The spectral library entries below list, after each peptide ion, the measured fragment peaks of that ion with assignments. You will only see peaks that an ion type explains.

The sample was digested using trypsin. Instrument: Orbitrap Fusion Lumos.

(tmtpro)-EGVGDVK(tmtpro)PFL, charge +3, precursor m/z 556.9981
120.080 = 16 [Imm-F]
217.133 = 76 [internal PF-CO]
245.128 = 51 [internal PF]
279.169 = 39 [y(2)]
305.213 = 52 [whole tag]
376.222 = 66 [y(3)]
434.256 = 18 [b(1)]
491.277 = 28 [b(2)]
562.352 = 11 [a(3)]
590.345 = 20 [b(3)]
647.384 = 100 [b(7)++]
704.424 = 6 [internal GDVK(tmtpro)]
762.393 = 76 [b(5)]
808.527 = 3 [y(4)]
833.466 = 3 [a(6)]
861.458 = 17 [b(6)]
Chance of being right: 0.99